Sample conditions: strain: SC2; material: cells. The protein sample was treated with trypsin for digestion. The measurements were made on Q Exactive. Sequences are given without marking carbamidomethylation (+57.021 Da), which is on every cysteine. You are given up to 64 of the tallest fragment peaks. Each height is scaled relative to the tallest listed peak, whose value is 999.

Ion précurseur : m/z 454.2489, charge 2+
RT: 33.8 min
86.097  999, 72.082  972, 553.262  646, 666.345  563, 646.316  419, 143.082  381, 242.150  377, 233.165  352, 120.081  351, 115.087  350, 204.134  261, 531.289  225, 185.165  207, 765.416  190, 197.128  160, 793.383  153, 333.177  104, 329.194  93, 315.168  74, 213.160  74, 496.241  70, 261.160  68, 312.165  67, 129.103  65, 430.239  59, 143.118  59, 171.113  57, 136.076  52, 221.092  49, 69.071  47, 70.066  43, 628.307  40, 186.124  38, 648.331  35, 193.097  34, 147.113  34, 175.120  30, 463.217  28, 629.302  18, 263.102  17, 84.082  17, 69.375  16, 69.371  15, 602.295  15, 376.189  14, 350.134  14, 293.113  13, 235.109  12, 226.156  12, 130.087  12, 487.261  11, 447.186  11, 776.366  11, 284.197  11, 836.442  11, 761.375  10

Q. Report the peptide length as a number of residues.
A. Peptide length = 9 residues.

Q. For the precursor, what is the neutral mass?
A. (m/z − 1.00728) × 2 = 906.483 Da.

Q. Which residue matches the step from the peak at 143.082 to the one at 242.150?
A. Gap: 99.068 | Match: valine (V) | Residue mass: 99.068

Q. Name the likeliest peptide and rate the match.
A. AAVLGYEGK - confident, 99%

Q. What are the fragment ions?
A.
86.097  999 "Imm-L/I", 72.082  972 "Imm-V", 553.262  646 "y5", 666.345  563 "y6", 646.316  419 "unknown", 143.082  381 "b2", 242.150  377 "b3", 233.165  352 "unknown", 120.081  351 "unknown", 115.087  350 "a2", 204.134  261 "y2", 531.289  225 "unknown", 185.165  207 "VL-CO internal", 765.416  190 "y7", 197.128  160 "unknown", 793.383  153 "unknown", 333.177  104 "y3", 329.194  93 "unknown", 315.168  74 "y3-H2O", 213.160  74 "VL internal", 496.241  70 "y4", 261.160  68 "unknown", 312.165  67 "unknown", 129.103  65 "y1-H2O", 430.239  59 "unknown", 143.118  59 "AV-CO internal", 171.113  57 "AV internal", 136.076  52 "Imm-Y", 221.092  49 "GY internal", 69.071  47 "unknown", 70.066  43 "unknown", 628.307  40 "unknown", 186.124  38 "y2-H2O", 648.331  35 "y6-H2O", 193.097  34 "GY-CO internal", 147.113  34 "y1", 175.120  30 "unknown", 463.217  28 "LGYE internal", 629.302  18 "unknown", 263.102  17 "unknown", 84.082  17 "Imm-K-NH3", 69.375  16 "unknown", 69.371  15 "unknown", 602.295  15 "unknown", 376.189  14 "unknown", 350.134  14 "GYE internal", 293.113  13 "YE internal", 235.109  12 "unknown", 226.156  12 "unknown", 130.087  12 "y1-NH3", 487.261  11 "unknown", 447.186  11 "unknown", 776.366  11 "unknown", 284.197  11 "AVL internal", 836.442  11 "unknown", 761.375  10 "unknown"
Further peaks fit a co-eluting peptide: IFDTTPGR, charge 2, m/z 453.74; its peaks: y1 (175.12), b2 (261.16), y3 (329.19), b3 (376.19), y4 (430.24), y5 (531.29), y6 (646.32), y7 (793.38)